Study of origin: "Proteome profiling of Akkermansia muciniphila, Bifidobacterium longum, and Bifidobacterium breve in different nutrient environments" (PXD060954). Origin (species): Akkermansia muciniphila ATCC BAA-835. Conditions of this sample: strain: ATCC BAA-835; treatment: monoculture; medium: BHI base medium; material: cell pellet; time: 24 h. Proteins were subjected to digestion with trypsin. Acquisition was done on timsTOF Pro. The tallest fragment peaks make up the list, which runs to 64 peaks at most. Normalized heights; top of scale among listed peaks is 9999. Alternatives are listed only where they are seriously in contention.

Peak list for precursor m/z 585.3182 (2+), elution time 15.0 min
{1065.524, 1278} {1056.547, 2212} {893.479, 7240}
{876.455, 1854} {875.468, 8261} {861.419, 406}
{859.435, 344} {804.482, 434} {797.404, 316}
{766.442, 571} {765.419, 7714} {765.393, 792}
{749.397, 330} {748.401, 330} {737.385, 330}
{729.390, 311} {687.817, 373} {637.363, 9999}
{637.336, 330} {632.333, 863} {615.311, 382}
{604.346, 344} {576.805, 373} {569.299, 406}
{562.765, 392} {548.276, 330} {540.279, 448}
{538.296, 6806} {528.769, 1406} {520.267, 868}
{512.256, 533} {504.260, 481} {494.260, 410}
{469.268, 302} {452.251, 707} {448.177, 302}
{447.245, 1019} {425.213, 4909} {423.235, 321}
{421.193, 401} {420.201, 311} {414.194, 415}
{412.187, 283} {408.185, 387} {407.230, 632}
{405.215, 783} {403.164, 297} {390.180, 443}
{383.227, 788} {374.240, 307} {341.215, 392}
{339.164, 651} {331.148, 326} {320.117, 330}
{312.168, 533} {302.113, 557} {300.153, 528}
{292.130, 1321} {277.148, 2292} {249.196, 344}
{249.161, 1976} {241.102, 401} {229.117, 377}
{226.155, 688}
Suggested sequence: LYQQVLSYR (prob. 99%)
Modifications: none
Theoretical neutral mass: 1168.6241 Da
Bond coverage: 6 of 8
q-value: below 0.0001
Taxon: Akkermansia muciniphila
What each peak is: y3 = 425.213; y4 = 538.296; y5 = 637.363; y6 = 765.419; y7 = 893.479; y7(2+) = 447.245; y8 = 1056.547; y8(2+) = 528.769; b3 = 405.215; b5 = 632.333; y3-NH3 = 408.185; y6-NH3 = 748.401; y7-H2O = 875.468; y7-NH3 = 876.455; y8-NH3(2+) = 520.267; b5-NH3 = 615.311; a2 = 249.161; a5 = 604.346; precursor-NH3(2+) = 576.805; internal YQ = 292.130; internal QVL = 341.215